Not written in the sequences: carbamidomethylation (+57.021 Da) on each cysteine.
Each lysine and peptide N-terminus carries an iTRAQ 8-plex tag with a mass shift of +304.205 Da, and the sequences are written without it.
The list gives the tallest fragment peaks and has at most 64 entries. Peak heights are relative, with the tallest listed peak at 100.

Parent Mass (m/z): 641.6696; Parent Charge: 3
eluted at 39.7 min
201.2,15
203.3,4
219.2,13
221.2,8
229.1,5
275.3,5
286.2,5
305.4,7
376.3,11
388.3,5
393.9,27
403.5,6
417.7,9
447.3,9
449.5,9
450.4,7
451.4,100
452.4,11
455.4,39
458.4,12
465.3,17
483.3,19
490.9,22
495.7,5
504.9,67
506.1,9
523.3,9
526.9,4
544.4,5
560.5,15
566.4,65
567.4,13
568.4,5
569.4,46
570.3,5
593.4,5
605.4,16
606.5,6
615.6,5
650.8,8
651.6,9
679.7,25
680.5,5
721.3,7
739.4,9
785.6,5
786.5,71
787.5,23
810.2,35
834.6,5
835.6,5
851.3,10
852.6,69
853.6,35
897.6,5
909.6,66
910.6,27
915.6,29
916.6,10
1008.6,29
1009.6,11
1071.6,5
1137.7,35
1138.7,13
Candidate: AM[+15.9949]DTLGVEYGDK - near certain, 99%
Chemical formula: C69[13C]14H135N19[15N]2O28S
Theoretical neutral mass: 1921.9917 Da
Bond coverage: 9 of 11
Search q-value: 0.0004
Neutral mass: 1921.987 Da
Order taken from the database: D3-T4, Y9-G10
Explained peaks:
201.2,15 unassigned
203.3,4 unassigned
219.2,13 unassigned
221.2,8 unassigned
229.1,5 unassigned
275.3,5 unassigned
286.2,5 unassigned
305.4,7 unassigned
376.3,11 b1
388.3,5 unassigned
393.9,27 y4^2
403.5,6 unassigned
417.7,9 unassigned
447.3,9 unassigned
449.5,9 unassigned
450.4,7 unassigned
451.4,100 y1
452.4,11 y1 M+1
455.4,39 b6^2
458.4,12 y5^2
465.3,17 unassigned
483.3,19 unassigned
490.9,22 unassigned
495.7,5 unassigned
504.9,67 b7^2
506.1,9 unassigned
523.3,9 b2
526.9,4 unassigned
544.4,5 unassigned
560.5,15 b8-18^2
566.4,65 y2
567.4,13 y2 M+1
568.4,5 unassigned
569.4,46 b8^2
570.3,5 unassigned
593.4,5 unassigned
605.4,16 y3-18
606.5,6 unassigned
615.6,5 unassigned
650.8,8 unassigned
651.6,9 unassigned
679.7,25 b10^2
680.5,5 unassigned
721.3,7 unassigned
739.4,9 b4
785.6,5 unassigned
786.5,71 y4
787.5,23 y4 M+1
810.2,35 unassigned
834.6,5 b5-18
835.6,5 unassigned
851.3,10 unassigned
852.6,69 b5
853.6,35 b5 M+1
897.6,5 y5-18
909.6,66 b6
910.6,27 b6 M+1
915.6,29 y5
916.6,10 y5 M+1
1008.6,29 b7
1009.6,11 b7 M+1
1071.6,5 y7
1137.7,35 b8
1138.7,13 b8 M+1

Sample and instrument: Sample source (organism): Rattus rattus. Recorded for this sample: material: INS-1E insulinoma cells; strain: INS-1E. Enzyme: trypsin. Instrument = LTQ Orbitrap Velos; fragmentation = CID. MS2 resolution: low (0.5 m/z tolerance).